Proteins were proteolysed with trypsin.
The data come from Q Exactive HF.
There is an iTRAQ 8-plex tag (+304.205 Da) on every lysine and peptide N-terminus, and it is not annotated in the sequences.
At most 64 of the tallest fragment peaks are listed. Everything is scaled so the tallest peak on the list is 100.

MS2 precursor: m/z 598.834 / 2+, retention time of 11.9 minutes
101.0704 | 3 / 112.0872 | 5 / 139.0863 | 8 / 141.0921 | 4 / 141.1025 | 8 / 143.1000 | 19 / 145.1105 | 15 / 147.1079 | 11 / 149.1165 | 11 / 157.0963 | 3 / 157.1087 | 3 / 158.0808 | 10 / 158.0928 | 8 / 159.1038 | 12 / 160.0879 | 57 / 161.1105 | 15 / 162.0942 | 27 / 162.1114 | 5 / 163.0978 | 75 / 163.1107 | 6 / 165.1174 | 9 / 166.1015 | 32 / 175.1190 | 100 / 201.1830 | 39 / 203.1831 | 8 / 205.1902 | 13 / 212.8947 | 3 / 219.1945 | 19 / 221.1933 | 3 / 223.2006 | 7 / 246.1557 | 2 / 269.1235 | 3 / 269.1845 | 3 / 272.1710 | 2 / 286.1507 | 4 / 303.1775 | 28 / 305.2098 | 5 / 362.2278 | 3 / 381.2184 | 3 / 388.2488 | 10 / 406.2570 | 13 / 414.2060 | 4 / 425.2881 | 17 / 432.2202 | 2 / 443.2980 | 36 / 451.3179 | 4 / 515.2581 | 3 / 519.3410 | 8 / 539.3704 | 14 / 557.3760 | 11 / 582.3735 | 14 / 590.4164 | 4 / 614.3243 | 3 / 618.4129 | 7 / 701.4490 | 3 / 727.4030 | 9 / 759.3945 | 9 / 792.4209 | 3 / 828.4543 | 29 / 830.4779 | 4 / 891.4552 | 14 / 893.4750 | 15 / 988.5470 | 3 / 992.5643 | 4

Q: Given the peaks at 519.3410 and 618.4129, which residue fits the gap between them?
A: Gap: 99.0719 | Match: valine (V) | Residue mass: 99.0684

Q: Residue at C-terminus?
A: Arginine (R)

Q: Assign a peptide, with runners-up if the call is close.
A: TLVM[Oxidation]EQR
Confidence: 99%
Alternatives: none found

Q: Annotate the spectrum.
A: 101.0704 -> Imm-Q, 112.0872 -> Imm-R-NH3, 157.1087 -> y_1-H2O, 158.0928 -> y_1-NH3, 175.1190 -> y_1, 286.1507 -> y_2-NH3, 303.1775 -> y_2, 305.2098 -> cleaved tag, 406.2570 -> b_1, 414.2060 -> y_3-H2O, 432.2202 -> y_3, 515.2581 -> y_4-CH4SO, 519.3410 -> b_2, 590.4164 -> a_3, 614.3243 -> y_5-CH4SO, 618.4129 -> b_3, 701.4490 -> b_4-CH4SO

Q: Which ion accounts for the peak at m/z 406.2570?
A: Peak at m/z 406.2570, assigned b_1: the first residue (T), charge 1+.

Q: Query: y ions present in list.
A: y1, y2 and y3.

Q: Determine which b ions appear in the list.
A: b1, b2 and b3.